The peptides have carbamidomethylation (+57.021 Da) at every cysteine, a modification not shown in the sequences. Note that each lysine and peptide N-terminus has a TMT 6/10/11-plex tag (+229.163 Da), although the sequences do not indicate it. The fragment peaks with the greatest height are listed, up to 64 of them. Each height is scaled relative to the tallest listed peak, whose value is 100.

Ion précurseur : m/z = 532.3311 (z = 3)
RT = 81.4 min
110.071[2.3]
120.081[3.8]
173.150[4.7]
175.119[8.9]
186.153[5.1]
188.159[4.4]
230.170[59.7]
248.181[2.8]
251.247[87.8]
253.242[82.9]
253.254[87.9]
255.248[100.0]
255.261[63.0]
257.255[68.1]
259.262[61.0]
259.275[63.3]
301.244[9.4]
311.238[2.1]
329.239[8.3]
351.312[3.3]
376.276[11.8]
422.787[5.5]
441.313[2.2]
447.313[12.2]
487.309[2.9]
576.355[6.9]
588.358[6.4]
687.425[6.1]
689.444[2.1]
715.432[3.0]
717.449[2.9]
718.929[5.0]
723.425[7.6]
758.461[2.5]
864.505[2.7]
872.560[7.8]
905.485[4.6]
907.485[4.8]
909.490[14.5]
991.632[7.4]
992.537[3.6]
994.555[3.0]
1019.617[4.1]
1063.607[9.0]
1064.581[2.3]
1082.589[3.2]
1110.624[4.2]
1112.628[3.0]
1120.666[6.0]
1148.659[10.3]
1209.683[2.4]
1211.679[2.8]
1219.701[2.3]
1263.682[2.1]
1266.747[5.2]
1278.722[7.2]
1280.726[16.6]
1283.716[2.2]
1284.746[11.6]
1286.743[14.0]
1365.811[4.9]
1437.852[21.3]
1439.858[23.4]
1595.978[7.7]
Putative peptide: VKGEFEAK
Probability: 90%
Mods: only the fixed ones; Mass error: +1.0 ppm; Share of listed intensity explained: 15%; Measured neutral mass: 1593.971 Da; Residues the ladder does not order: G3-E4
Peak assignments:
  376.276 y1
  447.313 y2
  576.355 y3
  723.425 y4
  909.490 y6
  1266.747 y7
  329.239 b1
  872.560 b4
  1219.701 b7
  301.244 a1
  120.081 imm. F
  230.170 intact tag

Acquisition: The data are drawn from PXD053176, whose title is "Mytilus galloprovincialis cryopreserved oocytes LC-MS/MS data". Sample from Mytilus galloprovincialis. Sample conditions: material: oocytes; multiplexed conditions: seawater control, DMSO 1.5 M, ethylene glycol 1.5 M, each cryoprotectant with flash freezing or monitored slow freezing; fraction: 6. Cleaved with trypsin. Instrument of acquisition: LTQ Orbitrap Elite.